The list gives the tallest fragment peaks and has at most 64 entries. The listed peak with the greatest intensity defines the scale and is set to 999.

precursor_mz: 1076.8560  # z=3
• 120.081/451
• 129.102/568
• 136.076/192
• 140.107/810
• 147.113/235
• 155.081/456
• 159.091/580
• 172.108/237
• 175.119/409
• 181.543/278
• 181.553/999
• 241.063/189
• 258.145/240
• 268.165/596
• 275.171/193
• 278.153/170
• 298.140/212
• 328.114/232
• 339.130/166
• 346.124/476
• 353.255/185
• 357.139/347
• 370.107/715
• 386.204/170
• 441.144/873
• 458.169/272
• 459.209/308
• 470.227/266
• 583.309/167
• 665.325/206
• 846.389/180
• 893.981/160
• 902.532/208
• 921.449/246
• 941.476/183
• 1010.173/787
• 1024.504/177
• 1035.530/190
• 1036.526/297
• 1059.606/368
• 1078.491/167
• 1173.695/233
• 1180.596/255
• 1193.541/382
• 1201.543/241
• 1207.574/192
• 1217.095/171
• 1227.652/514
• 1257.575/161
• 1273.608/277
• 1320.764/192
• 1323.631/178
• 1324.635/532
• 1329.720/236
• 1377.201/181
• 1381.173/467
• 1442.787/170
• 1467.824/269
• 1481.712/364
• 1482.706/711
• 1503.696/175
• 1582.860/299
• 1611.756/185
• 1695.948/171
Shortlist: {"SDPGLLTNTMDVFVKEPSFDWK(prop)NFEQK": "40%"}
Labelled peaks:
int PGL: 268.17
immonium W: 159.09
y1-H2O: 129.10
immonium F: 120.08
y11: 1481.71
b4: 357.14
b22-H2O++: 1273.61
b5: 470.23
y2-NH3: 258.15
y1: 147.11
y5: 665.33
y2: 275.17
y19-NH3++: 1207.57
y7: 1035.53
y21++: 1323.63
y3-H2O: 386.20
b6: 583.31
b4-H2O: 339.13

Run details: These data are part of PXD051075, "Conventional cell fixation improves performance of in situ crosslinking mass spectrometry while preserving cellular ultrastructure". The study's record names Escherichia coli and Homo sapiens. Experimental condition: strain: A549; material: cells; treatment: 4% formaldehyde fixation; dose: 1 mM labeling reagent; time: 30 min labeling; medium: Ham's F-12K with 10% FBS. Protease used: trypsin. The instrument in this experiment was Orbitrap Eclipse; ions were fragmented by HCD.